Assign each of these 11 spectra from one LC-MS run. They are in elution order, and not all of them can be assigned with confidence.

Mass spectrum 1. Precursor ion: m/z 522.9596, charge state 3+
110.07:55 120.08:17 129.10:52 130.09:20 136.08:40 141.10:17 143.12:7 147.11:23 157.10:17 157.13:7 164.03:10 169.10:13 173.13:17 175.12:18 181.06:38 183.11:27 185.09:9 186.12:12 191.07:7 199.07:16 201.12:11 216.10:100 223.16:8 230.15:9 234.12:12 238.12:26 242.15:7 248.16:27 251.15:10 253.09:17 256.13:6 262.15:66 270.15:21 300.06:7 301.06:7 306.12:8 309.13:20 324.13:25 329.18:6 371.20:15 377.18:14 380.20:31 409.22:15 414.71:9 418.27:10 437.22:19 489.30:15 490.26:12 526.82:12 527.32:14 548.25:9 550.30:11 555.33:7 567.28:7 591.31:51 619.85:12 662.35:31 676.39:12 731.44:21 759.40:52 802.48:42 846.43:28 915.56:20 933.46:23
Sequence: SQIADHLAGK(cam)AGITK (75%) or none of these (25%)
Measured neutral mass: 1565.857 Da
Ion assignments: {"y1 +K": 147.11, "y2 +T": 248.16, "y4 +GI": 418.27, "y5 +A": 489.30, "y7 +GK(cam)": 731.44, "y8 +A": 802.48, "y9 +L": 915.56, "y10++ +H": 526.82, "y12++ +AD": 619.85, "y13++ +I": 676.39, "b2 +SQ": 216.10, "b3 +I": 329.18, "y1-H2O": 129.10, "y1-NH3": 130.09, "y2-H2O": 230.15, "y4-NH3++": 201.12, "b2-NH3": 199.07, "int(LAG)": 242.15, "int(ADH)": 324.13, "int(IADH)": 437.22, "imm. H": 110.07, "y10++ iso1": 527.32}

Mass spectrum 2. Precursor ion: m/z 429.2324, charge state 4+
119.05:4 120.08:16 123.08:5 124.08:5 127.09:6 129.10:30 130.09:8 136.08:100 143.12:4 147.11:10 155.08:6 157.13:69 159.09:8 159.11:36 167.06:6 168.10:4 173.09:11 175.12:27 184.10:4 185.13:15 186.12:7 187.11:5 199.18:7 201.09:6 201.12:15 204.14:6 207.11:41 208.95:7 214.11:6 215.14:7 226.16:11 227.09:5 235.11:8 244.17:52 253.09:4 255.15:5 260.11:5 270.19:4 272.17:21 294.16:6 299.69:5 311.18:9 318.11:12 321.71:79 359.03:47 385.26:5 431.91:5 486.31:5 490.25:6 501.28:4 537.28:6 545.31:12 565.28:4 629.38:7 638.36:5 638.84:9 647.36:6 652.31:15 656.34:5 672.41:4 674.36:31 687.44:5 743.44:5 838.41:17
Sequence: AYSVPGRPEN(deam)TRLPR (70%) or none of these (30%)
Measured neutral mass: 1712.900 Da
Ion assignments: {"y1 +R": 175.12, "y2 +P": 272.17, "y3 +L": 385.26, "y5++ +TR": 321.71, "y11++": 647.36, "y11+++": 431.91, "b2 +AY": 235.11, "y2-NH3": 255.15, "y11-H2O++": 638.36, "y11-NH3++": 638.84, "a2": 207.11, "int(PGR)": 311.18, "int(PGRPE)": 537.28, "int(PGRPEN(deam))": 652.31, "imm. Y": 136.08}

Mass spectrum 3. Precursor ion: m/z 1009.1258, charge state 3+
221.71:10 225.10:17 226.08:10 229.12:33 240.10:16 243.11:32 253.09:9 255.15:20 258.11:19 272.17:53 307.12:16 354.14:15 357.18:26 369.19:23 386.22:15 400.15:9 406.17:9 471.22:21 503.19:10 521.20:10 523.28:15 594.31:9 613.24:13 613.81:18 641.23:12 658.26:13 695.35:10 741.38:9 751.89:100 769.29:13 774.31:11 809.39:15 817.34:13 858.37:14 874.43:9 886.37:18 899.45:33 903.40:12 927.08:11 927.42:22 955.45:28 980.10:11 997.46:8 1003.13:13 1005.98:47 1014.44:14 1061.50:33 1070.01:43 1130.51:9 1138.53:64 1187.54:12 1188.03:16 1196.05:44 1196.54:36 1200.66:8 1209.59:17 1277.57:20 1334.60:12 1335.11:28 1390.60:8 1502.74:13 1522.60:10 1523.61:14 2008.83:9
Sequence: VEQNYDHQTYEDLYGNRGTFAHNPR isolated at M+1 (99%)
Modified residues: none; Intensity explained: 76%; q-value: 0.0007; Measured neutral mass: 3024.356 Da (M+1 peak); Residues the ladder does not order: V1-E2, Y10-E11, G15-R17, G18-T19, P24-R25
Ion assignments: {"y2 +PR": 272.17, "y3 +N": 386.22, "y4 +H": 523.28, "y5 +A": 594.31, "y6 +F": 741.38, "y8 +GT": 899.45, "y11++ +GNR": 613.81, "y12++ +Y": 695.35, "y13 +L": 1502.74, "y13++": 751.89, "y14++ +D": 809.39, "y16++ +YE": 955.45, "y17++ +T": 1005.98, "y18++ +Q": 1070.01, "y19++ +H": 1138.53, "y20++ +D": 1196.05, "y21++ +Y": 1277.57, "y22++ +N": 1334.60, "b2 +VE": 229.12, "b3 +Q": 357.18, "b4 +N": 471.22, "b7 +YDH": 886.37, "b8 +Q": 1014.44, "b12": 1522.60, "y2-NH3": 255.15, "y3-NH3": 369.19, "y11-NH3": 1209.59, "y17-NH3++": 997.46, "y18-NH3++": 1061.50, "y20-NH3++": 1187.54, "a7": 858.37, "prec-NH3+++": 1003.13, "int(DH-CO)": 225.10, "int(EQ-H2O)": 240.10, "int(QN)": 243.11, "int(DH)": 253.09, "int(EQ)": 258.11, "int(QNY)": 406.17, "int(QNYD)": 521.20, "y22++ iso1": 1335.11, "b12 iso1": 1523.61}

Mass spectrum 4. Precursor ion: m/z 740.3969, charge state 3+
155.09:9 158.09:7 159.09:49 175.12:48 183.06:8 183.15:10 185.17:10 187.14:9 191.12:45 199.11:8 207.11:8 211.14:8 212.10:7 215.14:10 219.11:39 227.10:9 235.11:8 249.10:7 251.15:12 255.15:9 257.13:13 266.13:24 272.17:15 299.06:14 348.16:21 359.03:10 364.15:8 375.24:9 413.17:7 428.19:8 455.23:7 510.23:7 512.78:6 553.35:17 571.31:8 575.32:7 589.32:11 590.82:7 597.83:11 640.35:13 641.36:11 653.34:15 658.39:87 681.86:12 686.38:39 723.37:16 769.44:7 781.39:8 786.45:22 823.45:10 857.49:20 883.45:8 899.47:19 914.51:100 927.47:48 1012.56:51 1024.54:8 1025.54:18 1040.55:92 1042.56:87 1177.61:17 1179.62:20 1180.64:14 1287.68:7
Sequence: (fo)-QDRVLTWLHQGAQPSVTVR (80%) or none of these (20%)
Measured neutral mass: 2218.169 Da
Ion assignments: {"y1 +R": 175.12, "y3 +TV": 375.24, "y6 +PSV": 658.39, "y7 +Q": 786.45, "y8 +A": 857.49, "y9 +G": 914.51, "y10 +Q": 1042.56, "y11 +H": 1179.62, "b3 +(fo)-QDR": 428.19, "b5 +VL": 640.35, "b7 +TW": 927.47, "b8 +L": 1040.55, "b9 +H": 1177.61, "b9++": 589.32, "b10++ +Q": 653.34, "b11++ +G": 681.86, "b13++ +AQ": 781.39, "y1-NH3": 158.09, "y6-NH3": 641.36, "y10-H2O": 1024.54, "y10-NH3": 1025.54, "y10-H2O++": 512.78, "b4-NH3": 510.23, "b6-H2O": 723.37, "b7-H2O++": 455.23, "b10-H2O": 1287.68, "a7": 899.47, "a8": 1012.56, "int(LT-CO)": 187.14, "int(LT)": 215.14, "int(LH)": 251.15, "int(QGA)": 257.13, "int(HQ)": 266.13, "imm. W": 159.09}

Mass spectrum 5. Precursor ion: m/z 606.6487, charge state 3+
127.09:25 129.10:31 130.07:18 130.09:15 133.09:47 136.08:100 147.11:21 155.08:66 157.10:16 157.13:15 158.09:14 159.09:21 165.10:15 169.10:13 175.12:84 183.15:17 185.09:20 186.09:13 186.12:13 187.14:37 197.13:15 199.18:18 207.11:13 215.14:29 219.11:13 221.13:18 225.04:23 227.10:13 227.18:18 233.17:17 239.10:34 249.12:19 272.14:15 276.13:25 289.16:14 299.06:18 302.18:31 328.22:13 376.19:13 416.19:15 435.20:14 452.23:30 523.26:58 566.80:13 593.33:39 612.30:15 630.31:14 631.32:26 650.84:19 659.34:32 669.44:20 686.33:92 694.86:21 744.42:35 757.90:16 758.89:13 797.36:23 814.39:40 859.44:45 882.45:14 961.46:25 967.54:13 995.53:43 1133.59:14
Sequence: LTAQDTILFQYAYNR isolated at M+1 (99%)
Modified residues: none; Intensity explained: 38%; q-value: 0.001; Measured neutral mass: 1816.924 Da (M+1 peak); Residues the ladder does not order: L1-T2, A3-T6
Ion assignments: {"y1 +R": 175.12, "y2 +N": 289.16, "y3 +Y": 452.23, "y4 +A": 523.26, "y5 +Y": 686.33, "y6 +Q": 814.39, "y7 +F": 961.46, "b2 +LT": 215.14, "b6": 630.31, "y1-NH3": 158.09, "y2-NH3": 272.14, "y3-NH3": 435.20, "y6-NH3": 797.36, "b2-H2O": 197.13, "b6-H2O": 612.30, "a2": 187.14, "int(TIL)": 328.22, "imm. Y": 136.08}

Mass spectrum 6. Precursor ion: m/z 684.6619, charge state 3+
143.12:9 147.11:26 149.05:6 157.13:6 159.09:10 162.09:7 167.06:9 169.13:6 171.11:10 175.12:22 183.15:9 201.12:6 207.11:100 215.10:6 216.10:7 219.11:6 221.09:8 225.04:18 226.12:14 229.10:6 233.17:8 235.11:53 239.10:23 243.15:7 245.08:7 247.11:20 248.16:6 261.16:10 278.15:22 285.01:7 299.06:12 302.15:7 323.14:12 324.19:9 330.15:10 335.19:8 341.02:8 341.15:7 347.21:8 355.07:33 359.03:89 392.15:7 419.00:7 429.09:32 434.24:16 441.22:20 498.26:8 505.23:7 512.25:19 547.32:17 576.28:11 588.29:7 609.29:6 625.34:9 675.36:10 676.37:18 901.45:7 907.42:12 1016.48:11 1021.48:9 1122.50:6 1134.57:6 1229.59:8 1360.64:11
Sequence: YAVDNKMNVDEFLAYMK isolated at M+1 (98%)
Modified residues: none; Intensity explained: 33%; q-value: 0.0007; Measured neutral mass: 2050.964 Da (M+1 peak); Residues the ladder does not order: Y1-A2, V3-K6, N8-V9, E11-F12
Ion assignments: {"y1 +K": 147.11, "y2 +M": 278.15, "y3 +Y": 441.22, "y4 +A": 512.25, "y5 +L": 625.34, "y7 +EF": 901.45, "y8 +D": 1016.48, "y10 +NV": 1229.59, "y11 +M": 1360.64, "b2 +YA": 235.11, "a2": 207.11, "int(DEF)": 392.15, "int(DEFL)": 505.23}

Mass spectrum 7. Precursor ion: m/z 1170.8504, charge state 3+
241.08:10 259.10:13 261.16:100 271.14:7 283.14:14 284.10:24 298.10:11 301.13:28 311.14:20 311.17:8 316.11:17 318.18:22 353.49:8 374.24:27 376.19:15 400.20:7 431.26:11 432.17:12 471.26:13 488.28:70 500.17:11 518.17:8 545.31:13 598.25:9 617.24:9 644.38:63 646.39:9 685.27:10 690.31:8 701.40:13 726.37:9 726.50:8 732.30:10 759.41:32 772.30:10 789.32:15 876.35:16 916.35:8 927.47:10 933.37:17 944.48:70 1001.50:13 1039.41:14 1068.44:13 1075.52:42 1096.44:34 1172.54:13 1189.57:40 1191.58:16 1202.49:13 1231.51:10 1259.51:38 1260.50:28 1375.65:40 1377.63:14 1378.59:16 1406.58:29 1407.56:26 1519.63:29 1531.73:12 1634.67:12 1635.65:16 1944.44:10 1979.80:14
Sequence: YDQTSH(cam)SGYYFIDSEEGVWNMGQDGVNLGGK (45%) or YD(cam)QTSHSGYYFIDSEEGVWNMGQDGVNLGGK (15%) or none of these (40%)
Too few site-determining ions to place the modification firmly.
Measured neutral mass: 3509.529 Da
Ion assignments (first sequence): {"y3 +GGK": 261.16, "y4 +L": 374.24, "y5 +N": 488.28, "y7 +GV": 644.38, "y8 +D": 759.41, "y10 +GQ": 944.48, "y11 +M": 1075.52, "y12 +N": 1189.57, "y13 +W": 1375.65, "y15 +GV": 1531.73, "b6": 789.32, "b7 +S": 876.35, "b8 +G": 933.37, "b9 +Y": 1096.44, "b10 +Y": 1259.51, "b11 +F": 1406.58, "b13 +ID": 1634.67, "b16 +SEE": 1979.80, "b18++ +GV": 1068.44, "y5-NH3": 471.26, "y10-NH3": 927.47, "y12-NH3": 1172.54, "b6-NH3": 772.30, "b8-NH3": 916.35, "a10": 1231.51, "int(EE-H2O)": 241.08, "int(EE)": 259.10, "int(GVN)": 271.14, "int(YF-CO)": 283.14, "int(EEG-H2O)": 298.10, "int(WN)": 301.13, "int(YF)": 311.14, "int(EEG)": 316.11, "int(FID)": 376.19, "int(VWN)": 400.20}

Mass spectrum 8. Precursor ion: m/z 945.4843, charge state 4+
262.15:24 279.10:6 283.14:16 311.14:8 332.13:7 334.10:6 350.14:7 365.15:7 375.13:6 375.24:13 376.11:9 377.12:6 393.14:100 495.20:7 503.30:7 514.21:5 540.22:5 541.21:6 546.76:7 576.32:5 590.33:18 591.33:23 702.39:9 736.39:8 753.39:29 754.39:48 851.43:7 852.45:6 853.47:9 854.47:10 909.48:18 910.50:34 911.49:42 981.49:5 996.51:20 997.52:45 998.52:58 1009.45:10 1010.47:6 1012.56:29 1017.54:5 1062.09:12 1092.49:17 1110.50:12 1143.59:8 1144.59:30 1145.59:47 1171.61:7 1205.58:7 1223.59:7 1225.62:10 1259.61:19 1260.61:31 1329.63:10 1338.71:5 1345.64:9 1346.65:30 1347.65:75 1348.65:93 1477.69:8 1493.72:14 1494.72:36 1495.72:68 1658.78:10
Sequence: GSDIVHDADVTILTPDLHIATLDKDASLDIEM(ox)TVK isolated at M+1 (55%) or none of these (45%)
Measured neutral mass: 3777.908 Da (M+1 peak)
Ion assignments: {"y6": 736.39, "y7 +D": 851.43, "y23+++": 852.45, "b10": 1009.45, "b11 +T": 1110.50, "b12 +I": 1223.59, "b32+++": 1144.59, "y12-NH3": 1348.65, "b11-H2O": 1092.49, "b11-H2O++": 546.76, "b12-H2O": 1205.58}

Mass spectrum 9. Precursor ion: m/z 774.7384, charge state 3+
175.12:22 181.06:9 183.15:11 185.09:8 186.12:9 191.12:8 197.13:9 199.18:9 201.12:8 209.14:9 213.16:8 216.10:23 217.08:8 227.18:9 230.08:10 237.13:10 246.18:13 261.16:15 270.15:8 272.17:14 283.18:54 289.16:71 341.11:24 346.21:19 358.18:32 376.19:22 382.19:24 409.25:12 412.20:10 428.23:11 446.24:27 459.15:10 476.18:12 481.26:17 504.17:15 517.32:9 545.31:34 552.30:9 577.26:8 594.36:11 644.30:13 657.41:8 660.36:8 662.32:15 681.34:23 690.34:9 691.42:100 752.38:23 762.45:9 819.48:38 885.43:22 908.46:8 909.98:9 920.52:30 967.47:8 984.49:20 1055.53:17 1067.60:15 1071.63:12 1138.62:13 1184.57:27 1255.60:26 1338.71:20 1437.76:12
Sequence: (fo)-FLSQPFHVAEAFTGAPGKYVK (80%) or none of these (20%)
Measured neutral mass: 2321.193 Da
Ion assignments: {"y2 +VK": 246.18, "y3 +Y": 409.25, "y5 +GK": 594.36, "y6 +P": 691.42, "y6++": 346.21, "y7 +A": 762.45, "y8 +G": 819.48, "y9 +T": 920.52, "y10 +F": 1067.60, "y11 +A": 1138.62, "y13 +AE": 1338.71, "y14 +V": 1437.76, "y17++ +PFH": 909.98, "b2 +(fo)-FL": 289.16, "b3 +S": 376.19, "b7": 885.43, "b8 +V": 984.49, "b9 +A": 1055.53, "b10 +E": 1184.57, "b11 +A": 1255.60, "b13++ +FT": 752.38, "b3-H2O": 358.18, "b8-NH3": 967.47, "a2": 261.16, "int(GK)": 186.12, "int(LS)": 201.12, "int(HV-CO)": 209.14, "int(SQ)": 216.10, "int(HV)": 237.13, "int(PGK)": 283.18, "int(PFH)": 382.19, "int(PGKY)": 446.24, "int(PFHV)": 481.26, "int(PGKYV)": 545.31, "int(PFHVA)": 552.30, "int(PFHVAE)": 681.34}

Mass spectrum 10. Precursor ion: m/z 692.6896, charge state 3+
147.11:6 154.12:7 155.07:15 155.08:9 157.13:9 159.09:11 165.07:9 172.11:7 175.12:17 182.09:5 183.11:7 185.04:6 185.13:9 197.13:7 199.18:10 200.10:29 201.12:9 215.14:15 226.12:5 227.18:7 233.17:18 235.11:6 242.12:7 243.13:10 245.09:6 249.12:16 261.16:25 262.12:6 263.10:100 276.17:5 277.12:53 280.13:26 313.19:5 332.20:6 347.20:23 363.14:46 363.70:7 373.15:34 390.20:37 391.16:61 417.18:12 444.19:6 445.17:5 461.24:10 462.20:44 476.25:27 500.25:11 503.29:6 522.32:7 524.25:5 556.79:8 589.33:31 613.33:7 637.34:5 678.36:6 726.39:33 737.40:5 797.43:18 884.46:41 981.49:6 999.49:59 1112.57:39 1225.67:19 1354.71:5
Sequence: (fo)-YAQALFELLDSAHIEATR (85%) or none of these (15%)
Modified residues: formylation on the N-terminus; Mass error: +7.0 ppm; Intensity explained: 80%; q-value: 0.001; Measured neutral mass: 2075.047 Da; Residues the ladder does not order: Y1-A2, L5-F6
Ion assignments: {"y1 +R": 175.12, "y2 +T": 276.17, "y3 +A": 347.20, "y4 +E": 476.25, "y5 +I": 589.33, "y6 +H": 726.39, "y6++": 363.70, "y7 +A": 797.43, "y8 +S": 884.46, "y9 +D": 999.49, "y9++": 500.25, "y10 +L": 1112.57, "y10++": 556.79, "y11 +L": 1225.67, "y11++": 613.33, "y12 +E": 1354.71, "b2 +(fo)-YA": 263.10, "b3 +Q": 391.16, "b4 +A": 462.20, "y9-H2O": 981.49, "b2-H2O": 245.09, "b3-H2O": 373.15, "b4-H2O": 444.19, "b4-NH3": 445.17, "a2": 235.11, "int(AL-CO)": 157.13, "int(AQ-CO)": 172.11, "int(AL)": 185.13, "int(LL-CO)": 199.18, "int(AQ)": 200.10, "int(EL-CO)": 215.14, "int(LL)": 227.18, "int(LF-CO)": 233.17, "int(EL)": 243.13, "int(FE-CO)": 249.12, "int(LF)": 261.16, "int(FE)": 277.12, "int(QAL)": 313.19, "int(ALF)": 332.20, "int(LFE)": 390.20, "int(ALFE)": 461.24, "int(LFEL)": 503.29}

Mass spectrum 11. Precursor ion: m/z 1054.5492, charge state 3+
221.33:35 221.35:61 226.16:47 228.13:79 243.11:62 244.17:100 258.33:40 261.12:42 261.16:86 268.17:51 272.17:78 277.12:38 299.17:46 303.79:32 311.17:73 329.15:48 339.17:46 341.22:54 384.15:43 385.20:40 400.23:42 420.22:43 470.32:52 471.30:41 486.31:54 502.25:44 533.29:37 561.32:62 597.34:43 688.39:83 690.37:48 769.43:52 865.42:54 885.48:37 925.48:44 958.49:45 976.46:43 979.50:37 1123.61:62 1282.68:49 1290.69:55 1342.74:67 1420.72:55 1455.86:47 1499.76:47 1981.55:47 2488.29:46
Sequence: VAQANINVDMIIQNMSQAALTDLSFTVPR isolated at M+1 (50%) or none of these (50%)
Measured neutral mass: 3160.626 Da (M+1 peak)
Ion assignments: {"y2 +PR": 272.17, "y12": 1290.69, "b3 +VAQ": 299.17, "b6 +ANI": 597.34, "b9 +NVD": 925.48, "b12 +MII": 1282.68, "y4-NH3++": 228.13, "y6-H2O": 688.39}

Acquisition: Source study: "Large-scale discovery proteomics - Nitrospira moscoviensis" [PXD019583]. Sample: Nitrospira moscoviensis. Sample details: strain: M-1; genome: NZ_CP011801.1; material: cells; medium: NOB mineral salts medium with nitrite; setting: membrane bioreactor, steady state; extract: membrane protein fraction (DDM solubilised). Enzyme: trypsin. The instrument was Q Exactive.